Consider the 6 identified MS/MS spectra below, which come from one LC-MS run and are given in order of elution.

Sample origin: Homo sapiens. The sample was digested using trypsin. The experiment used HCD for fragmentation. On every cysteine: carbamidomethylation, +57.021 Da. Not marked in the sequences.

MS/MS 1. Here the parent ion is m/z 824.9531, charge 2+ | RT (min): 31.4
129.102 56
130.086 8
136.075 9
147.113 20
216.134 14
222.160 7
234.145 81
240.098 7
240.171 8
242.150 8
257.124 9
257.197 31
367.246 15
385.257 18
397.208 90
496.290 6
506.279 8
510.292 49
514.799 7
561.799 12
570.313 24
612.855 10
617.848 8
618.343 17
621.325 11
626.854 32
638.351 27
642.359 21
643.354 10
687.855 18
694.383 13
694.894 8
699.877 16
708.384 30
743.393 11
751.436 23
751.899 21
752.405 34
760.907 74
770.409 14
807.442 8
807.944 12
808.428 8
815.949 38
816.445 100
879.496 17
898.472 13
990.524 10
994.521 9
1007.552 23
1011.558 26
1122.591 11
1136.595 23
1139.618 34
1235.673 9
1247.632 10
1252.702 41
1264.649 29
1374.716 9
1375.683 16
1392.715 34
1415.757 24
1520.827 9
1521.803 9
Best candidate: KKQQEQQLQLYSK
Estimated confidence: high
Elemental formula: C72H121N21O23
Error: -1.7 ppm
Cleavages seen: 12 of 12
Residues the ladder does not order: none
Fragment assignments: y1-H2O = 129.102, y1-NH3 = 130.086, imm(Y) = 136.075, y1 = 147.113, y2-H2O = 216.134, y2 = 234.145, b2-NH3 = 240.171, int(QL) = 242.150, int(QQ) = 257.124, b2 = 257.197, b3-H2O = 367.246, b3 = 385.257, y3 = 397.208, b4-NH3 = 496.290, b8(2+) = 506.279, y4 = 510.292, b9-NH3(2+) = 561.799, b9(2+) = 570.313, b10-H2O(2+) = 617.848, b10-NH3(2+) = 618.343, y5-NH3 = 621.325, b10(2+) = 626.854, y5 = 638.351, b5 = 642.359, y11-H2O(2+) = 687.855, b11-NH3(2+) = 699.877, b11(2+) = 708.384, b12-NH3(2+) = 743.393, y6 = 751.436, b12(2+) = 751.899, b6-H2O = 752.405, y12(2+) = 760.907, b6 = 770.409, p-H2O(2+) = 815.949, p-NH3(2+) = 816.445, y7 = 879.496, b7 = 898.472, y8-NH3 = 990.524, b8-NH3 = 994.521, y8 = 1007.552, b8 = 1011.558, b9-NH3 = 1122.591, y9 = 1136.595, b9 = 1139.618, b10-NH3 = 1235.673, y10-NH3 = 1247.632, b10 = 1252.702, y10 = 1264.649, y11-H2O = 1374.716, y11-NH3 = 1375.683, y11 = 1392.715, b11 = 1415.757, y12 = 1520.827

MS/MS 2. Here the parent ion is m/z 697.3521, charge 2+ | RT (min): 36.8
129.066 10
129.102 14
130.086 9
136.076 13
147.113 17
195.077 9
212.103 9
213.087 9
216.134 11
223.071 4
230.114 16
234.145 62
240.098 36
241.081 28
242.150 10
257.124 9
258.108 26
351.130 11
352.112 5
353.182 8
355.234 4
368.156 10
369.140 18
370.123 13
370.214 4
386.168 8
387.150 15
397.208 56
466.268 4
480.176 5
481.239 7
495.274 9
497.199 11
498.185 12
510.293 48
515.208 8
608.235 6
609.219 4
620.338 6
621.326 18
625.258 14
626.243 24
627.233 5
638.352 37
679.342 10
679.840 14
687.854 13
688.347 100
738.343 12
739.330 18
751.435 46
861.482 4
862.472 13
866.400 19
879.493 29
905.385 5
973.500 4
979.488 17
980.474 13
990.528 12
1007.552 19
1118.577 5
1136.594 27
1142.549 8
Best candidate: QQ(deam)EQQLQLYSK
Estimated confidence: fairly high
Other possibilities: Q(deam)QEQQLQLYSK (very low)
These differ only in where the modification sits.
Elemental formula: C60H96N16O22
Error: +0.8 ppm
Cleavages seen: 9 of 10
Residues the ladder does not order: Q1-Q2
Fragment assignments, assuming the first: y1-H2O = 129.102, y1-NH3 = 130.086, imm(Y) = 136.076, y1 = 147.113, y2-H2O = 216.134, a2 = 230.114, y2 = 234.145, b2-H2O = 240.098, b2-NH3 = 241.081, int(QL) = 242.150, int(QQ) = 257.124, b2 = 258.108, int(LQL) = 355.234, int(EQQ-H2O) = 368.156, b3-H2O = 369.140, b3-NH3 = 370.123, int(EQQ) = 386.168, b3 = 387.150, y3 = 397.208, y8-H2O(2+) = 495.274, b4-H2O = 497.199, b4-NH3 = 498.185, y4 = 510.293, b4 = 515.208, y5-H2O = 620.338, y5-NH3 = 621.326, b5-H2O = 625.258, b5-NH3 = 626.243, y5 = 638.352, p-H2O(2+) = 688.347, b6-H2O = 738.343, b6-NH3 = 739.330, y6 = 751.435, y7-H2O = 861.482, y7-NH3 = 862.472, b7-H2O = 866.400, y7 = 879.493, b8-H2O = 979.488, b8-NH3 = 980.474, y8-NH3 = 990.528, y8 = 1007.552, y9-H2O = 1118.577, y9 = 1136.594, b9-H2O = 1142.549

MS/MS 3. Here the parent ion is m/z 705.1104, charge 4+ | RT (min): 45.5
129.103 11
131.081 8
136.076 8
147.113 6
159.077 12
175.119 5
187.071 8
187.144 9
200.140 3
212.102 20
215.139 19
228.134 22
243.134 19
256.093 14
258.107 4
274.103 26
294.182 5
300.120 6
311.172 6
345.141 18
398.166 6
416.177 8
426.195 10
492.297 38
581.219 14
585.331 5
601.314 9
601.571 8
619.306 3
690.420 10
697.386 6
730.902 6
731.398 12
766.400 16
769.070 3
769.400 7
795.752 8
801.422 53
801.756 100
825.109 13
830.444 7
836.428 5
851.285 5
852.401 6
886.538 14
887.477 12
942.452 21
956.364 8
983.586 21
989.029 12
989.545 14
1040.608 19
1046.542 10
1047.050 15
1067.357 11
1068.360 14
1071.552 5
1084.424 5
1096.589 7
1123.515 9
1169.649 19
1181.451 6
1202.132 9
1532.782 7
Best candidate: ASDAAPNLDGFVKPGAHVKPGETFTYK
Estimated confidence: fairly high
Elemental formula: C128H193N33O39
Error: -0.3 ppm
Cleavages seen: 9 of 26
Residues the ladder does not order: A1-S2, N7-V12, P14-K19, P20-Y26
Fragment assignments: y1-H2O = 129.103, a2 = 131.081, imm(Y) = 136.076, y1 = 147.113, b2 = 159.077, b3-H2O = 256.093, int(DAA) = 258.107, b3 = 274.103, b4 = 345.141, b5-H2O = 398.166, b5 = 416.177, y14(2+) = 766.400, y21(3+) = 769.070, y21(3+) M+1 = 769.400, y22(3+) = 801.422, y22(3+) M+1 = 801.756, y23(3+) = 825.109, y15(2+) = 830.444, y8 = 942.452

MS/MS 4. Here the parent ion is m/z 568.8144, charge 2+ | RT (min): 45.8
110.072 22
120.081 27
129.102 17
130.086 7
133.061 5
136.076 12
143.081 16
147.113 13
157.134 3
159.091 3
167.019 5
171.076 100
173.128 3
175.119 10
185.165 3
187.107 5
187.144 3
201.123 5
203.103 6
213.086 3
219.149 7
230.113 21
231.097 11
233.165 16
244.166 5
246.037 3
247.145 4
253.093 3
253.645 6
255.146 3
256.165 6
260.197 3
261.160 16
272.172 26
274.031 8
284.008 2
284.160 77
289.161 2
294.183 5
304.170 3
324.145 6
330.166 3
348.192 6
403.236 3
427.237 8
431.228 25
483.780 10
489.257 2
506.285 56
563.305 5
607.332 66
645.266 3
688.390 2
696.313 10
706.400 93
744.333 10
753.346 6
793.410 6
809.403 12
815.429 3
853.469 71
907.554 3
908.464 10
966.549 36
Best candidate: (ac)-QLFVTPHPR
Estimated confidence: high
Elemental formula: C53H81N15O13
Error: +0.4 ppm
Cleavages seen: 7 of 8
Residues the ladder does not order: P6-H7
Fragment assignments: imm(H) = 110.072, imm(F) = 120.081, a1 = 143.081, b1 = 171.076, int(VT-CO) = 173.128, y1 = 175.119, int(VT) = 201.123, int(FV-CO) = 219.149, int(LF-CO) = 233.165, int(FV) = 247.145, y4(2+) = 253.645, y2-NH3 = 255.146, a2 = 256.165, int(LF) = 261.160, y2 = 272.172, b2 = 284.160, y5(2+) = 304.170, int(FVT) = 348.192, a3 = 403.236, y7(2+) = 427.237, b3 = 431.228, y8(2+) = 483.780, y4-NH3 = 489.257, y4 = 506.285, y5 = 607.332, y6-H2O = 688.390, y6 = 706.400, y7 = 853.469, y8 = 966.549

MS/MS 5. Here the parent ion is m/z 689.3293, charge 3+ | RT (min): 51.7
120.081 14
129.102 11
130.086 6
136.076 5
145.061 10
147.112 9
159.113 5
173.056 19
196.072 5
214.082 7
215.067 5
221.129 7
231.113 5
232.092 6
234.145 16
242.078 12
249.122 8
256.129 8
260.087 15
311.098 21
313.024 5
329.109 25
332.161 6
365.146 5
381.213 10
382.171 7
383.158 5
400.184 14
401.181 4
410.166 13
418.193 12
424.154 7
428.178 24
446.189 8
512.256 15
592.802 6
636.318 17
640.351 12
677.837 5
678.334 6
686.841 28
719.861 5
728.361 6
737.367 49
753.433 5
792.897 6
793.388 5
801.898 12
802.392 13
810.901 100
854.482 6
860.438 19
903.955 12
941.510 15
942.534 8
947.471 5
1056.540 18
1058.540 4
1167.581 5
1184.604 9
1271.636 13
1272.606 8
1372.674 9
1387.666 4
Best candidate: N(deam)GSSVFTTSQDSTLKMFSK
Estimated confidence: high
Elemental formula: C88H140N22O33S
Error: -0.6 ppm
Cleavages seen: 17 of 18
Residues the ladder does not order: N1-G2
Fragment assignments: imm(F) = 120.081, y1-H2O = 129.102, y1-NH3 = 130.086, a2 = 145.061, y1 = 147.112, b2 = 173.056, int(FT-CO) = 221.129, int(FT-H2O) = 231.113, a3 = 232.092, y2 = 234.145, b3-H2O = 242.078, int(FT) = 249.122, b3 = 260.087, b4-H2O = 329.109, y3 = 381.213, a5 = 418.193, b5-H2O = 428.178, b5 = 446.189, y4 = 512.256, y10(2+) = 592.802, y11(2+) = 636.318, y5 = 640.351, y12-H2O(2+) = 677.837, y12-NH3(2+) = 678.334, y12(2+) = 686.841, y13-H2O(2+) = 728.361, y13(2+) = 737.367, y6 = 753.433, y14-H2O(2+) = 801.898, y14-NH3(2+) = 802.392, y14(2+) = 810.901, y7 = 854.482, y15(2+) = 860.438, y16(2+) = 903.955, y8 = 941.510, y17(2+) = 947.471, y9 = 1056.540, y10-NH3 = 1167.581, y10 = 1184.604, y11 = 1271.636, y12 = 1372.674

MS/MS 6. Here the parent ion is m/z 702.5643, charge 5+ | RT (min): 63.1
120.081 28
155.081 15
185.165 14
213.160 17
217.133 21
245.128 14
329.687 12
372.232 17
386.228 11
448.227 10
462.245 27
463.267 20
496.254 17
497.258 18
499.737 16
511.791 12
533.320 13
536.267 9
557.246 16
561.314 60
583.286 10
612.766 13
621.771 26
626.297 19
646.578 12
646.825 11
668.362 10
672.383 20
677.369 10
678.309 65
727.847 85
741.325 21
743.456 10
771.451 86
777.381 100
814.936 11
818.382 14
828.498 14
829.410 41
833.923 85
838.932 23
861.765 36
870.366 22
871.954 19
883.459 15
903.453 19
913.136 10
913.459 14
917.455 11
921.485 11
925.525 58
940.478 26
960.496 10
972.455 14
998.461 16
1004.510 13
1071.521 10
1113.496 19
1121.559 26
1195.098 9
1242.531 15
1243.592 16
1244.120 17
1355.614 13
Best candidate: VPNHLPLPGPPFSFQNVLVVLEDKEDEHNAR picked at isotope +1
Estimated confidence: fairly high
Elemental formula: C159H243N43O47
Cleavages seen: 23 of 30
Residues the ladder does not order: V1-H4, P8-G9, H28-R31
Fragment assignments: imm(F) = 120.081, int(PG) = 155.081, int(VL-CO) = 185.165, int(VL) = 213.160, int(PF-CO) = 217.133, int(PF) = 245.128, b6(2+) = 329.687, b7(2+) = 386.228, b4 = 448.227, int(PNHL) = 462.245, b9(2+) = 463.267, int(PGPPF) = 496.254, y4 = 497.258, y8(2+) = 499.737, b10(2+) = 511.791, a5 = 533.320, y9(2+) = 557.246, b5 = 561.314, int(PGPPFS) = 583.286, y10-H2O(2+) = 612.766, y10(2+) = 621.771, y5 = 626.297, b13-H2O(2+) = 668.362, int(PNHLPL) = 672.383, b13(2+) = 677.369, y11(2+) = 678.309, y12(2+) = 727.847, y6 = 741.325, a7 = 743.456, b7 = 771.451, y13(2+) = 777.381, b15(2+) = 814.936, y21(3+) = 829.410, y14(2+) = 833.923, y22(3+) = 861.765, y7 = 870.366, b16(2+) = 871.954, y15(2+) = 883.459, y24(3+) = 913.136, b17(2+) = 921.485, b9 = 925.525, y16(2+) = 940.478, y8 = 998.461, y17(2+) = 1004.510, y9 = 1113.496, y19(2+) = 1121.559, y20(2+) = 1195.098, y10 = 1242.531, y11 = 1355.614